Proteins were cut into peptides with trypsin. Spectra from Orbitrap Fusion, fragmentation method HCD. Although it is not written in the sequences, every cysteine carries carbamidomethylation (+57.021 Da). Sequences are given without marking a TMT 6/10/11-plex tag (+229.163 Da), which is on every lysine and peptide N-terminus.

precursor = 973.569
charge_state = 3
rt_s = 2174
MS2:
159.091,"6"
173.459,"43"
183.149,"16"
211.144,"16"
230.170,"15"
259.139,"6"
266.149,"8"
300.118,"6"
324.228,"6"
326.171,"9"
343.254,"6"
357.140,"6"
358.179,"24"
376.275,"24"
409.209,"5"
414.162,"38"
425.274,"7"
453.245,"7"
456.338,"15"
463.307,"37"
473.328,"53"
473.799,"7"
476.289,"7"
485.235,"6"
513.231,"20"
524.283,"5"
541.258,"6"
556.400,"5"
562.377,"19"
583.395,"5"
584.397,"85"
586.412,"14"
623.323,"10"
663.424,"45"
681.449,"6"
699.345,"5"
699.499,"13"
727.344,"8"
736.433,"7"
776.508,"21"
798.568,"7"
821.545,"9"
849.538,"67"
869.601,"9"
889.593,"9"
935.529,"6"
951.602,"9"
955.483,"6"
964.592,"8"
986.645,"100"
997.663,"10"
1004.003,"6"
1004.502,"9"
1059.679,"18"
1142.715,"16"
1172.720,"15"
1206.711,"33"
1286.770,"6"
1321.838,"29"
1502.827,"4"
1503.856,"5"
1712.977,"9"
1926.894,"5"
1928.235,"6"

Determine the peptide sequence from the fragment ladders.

The precursor at m/z 973.569, charge 3+, has a neutral mass of 2917.685 Da.

y ions: C-terminus first, starting mass water plus a proton (19.018):
y1 376.275: +357.257 = K(+229.16)
y2 463.307: +87.032 = S
y3 562.377: +99.070 = V
y4 663.424: +101.047 = T
y5 776.508: +113.084 = L/I
y6 889.593: +113.085 = L/I
y7 986.645: +97.052 = P
y8 1172.720: +186.075 = W
y9 1286.770: +114.050 = N
y11 1502.827: +216.057 = a mass that would fit D + T, or E + S
y13 1712.977: +210.150 = a mass that would fit L/I + P
The whole peptide (MH+) lies 1205.72 above the last y ion, matching a stretch of undetermined residues

Start at 1.007 (a proton) and follow the b series from the N-terminus:
b1 343.254: +342.247 = L/I with the terminal +229.16
b2 456.338: +113.084 = L/I
b3 584.397: +128.059 = Q
b4 681.449: +97.052 = P
b6 849.538: +168.089 = a mass that would fit A + P
b8 1059.679: +210.141 = a mass that would fit L/I + P
b9 1206.711: +147.032 = M(+15.99)

So far the sequence reads LLQP[168.089 Da][210.141 Da]M[Oxidation][210.150 Da][216.057 Da]NWPLLTVSK, with masses in place of the unread parts. L = Leu or Ile.

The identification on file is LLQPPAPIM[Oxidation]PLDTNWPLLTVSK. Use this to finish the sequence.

Gap 168.089 -> PA (168.090)
Gap 210.141 -> PI (210.137)
Gap 210.150 -> PL (210.137)
Gap 216.057 -> DT (216.075)
The peptide's calculated mass is 2917.676 Da.

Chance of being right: 99%
Fragment ions:
m/z 159.091: imm(W)
m/z 183.149: int(PI-CO)
m/z 211.144: int(PI)
m/z 230.170: tag ion
m/z 266.149: int(PPA)
m/z 324.228: int(PLL)
m/z 326.171: int(PLD)
m/z 343.254: b1
m/z 358.179: int(PIM[Oxidation])
m/z 376.275: y1
m/z 425.274: int(PLLT)
m/z 456.338: b2
m/z 463.307: y2
m/z 476.289: int(PPAPI)
m/z 541.258: int(PLDTN)
m/z 556.400: a3
m/z 562.377: y3
m/z 584.397: b3
m/z 623.323: int(PPAPIM[Oxidation])
m/z 663.424: y4
m/z 681.449: b4
m/z 727.344: int(PLDTNW)
m/z 776.508: y5
m/z 821.545: a6
m/z 849.538: b6
m/z 889.593: y6
m/z 986.645: y7
m/z 1059.679: b8
m/z 1142.715: b9-CH4SO
m/z 1172.720: y8
m/z 1206.711: b9
m/z 1286.770: y9
m/z 1502.827: y11
m/z 1712.977: y13